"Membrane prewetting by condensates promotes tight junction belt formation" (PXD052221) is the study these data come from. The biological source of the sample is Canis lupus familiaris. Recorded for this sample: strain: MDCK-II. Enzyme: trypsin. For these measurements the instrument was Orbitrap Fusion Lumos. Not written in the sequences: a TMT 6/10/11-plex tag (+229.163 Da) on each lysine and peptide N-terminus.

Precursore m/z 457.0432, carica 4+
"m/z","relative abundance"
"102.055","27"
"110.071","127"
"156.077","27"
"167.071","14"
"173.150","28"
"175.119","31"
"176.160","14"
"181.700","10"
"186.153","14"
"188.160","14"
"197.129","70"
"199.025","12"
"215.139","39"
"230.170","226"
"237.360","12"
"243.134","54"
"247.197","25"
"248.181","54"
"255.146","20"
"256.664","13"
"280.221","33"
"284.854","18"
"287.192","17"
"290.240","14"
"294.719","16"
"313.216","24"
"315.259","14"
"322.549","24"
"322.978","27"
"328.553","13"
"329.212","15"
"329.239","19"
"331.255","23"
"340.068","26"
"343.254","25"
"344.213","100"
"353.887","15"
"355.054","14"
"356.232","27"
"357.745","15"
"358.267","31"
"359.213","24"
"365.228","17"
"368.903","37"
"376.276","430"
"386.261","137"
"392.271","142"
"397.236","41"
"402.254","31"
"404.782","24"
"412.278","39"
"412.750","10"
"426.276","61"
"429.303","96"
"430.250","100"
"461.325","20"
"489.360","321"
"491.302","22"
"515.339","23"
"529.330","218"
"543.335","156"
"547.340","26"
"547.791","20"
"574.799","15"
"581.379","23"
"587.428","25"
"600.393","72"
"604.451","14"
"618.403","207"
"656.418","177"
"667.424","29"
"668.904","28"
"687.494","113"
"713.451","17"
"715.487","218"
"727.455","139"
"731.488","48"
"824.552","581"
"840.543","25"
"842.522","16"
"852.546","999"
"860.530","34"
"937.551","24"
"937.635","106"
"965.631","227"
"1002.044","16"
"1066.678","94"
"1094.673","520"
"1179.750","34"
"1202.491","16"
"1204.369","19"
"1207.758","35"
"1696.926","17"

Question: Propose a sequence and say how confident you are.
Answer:
* KQHLEIELK | almost certain

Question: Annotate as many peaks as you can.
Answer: y(1) 376.276 | y(2) 489.360 | y(3) 618.403 | y(4) 731.488 | y(5) 860.530 | b(1) 587.428 | b(2) 715.487 | b(3) 852.546 | b(3)+++ 284.854 | b(4) 965.631 | b(4)+++ 322.549 | b(5) 1094.673 | b(6) 1207.758 | b(7)++ 668.904 | y(1)-H2O 358.267 | y(3)-H2O 600.393 | y(5)-H2O 842.522 | a(2) 687.494 | a(3) 824.552 | a(4) 937.635 | a(5) 1066.678 | internal LE-CO 215.139 | internal LE 243.134 | imm E 102.055 | imm H 110.071 | cleaved tag 230.170

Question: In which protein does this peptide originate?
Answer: Desmoplakin (DSP, A0A8I3P212), residues 1291 to 1299.

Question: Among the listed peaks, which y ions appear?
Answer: y1, y2, y3, y4 and y5.

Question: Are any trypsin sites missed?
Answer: Total missed: 1 (after K1).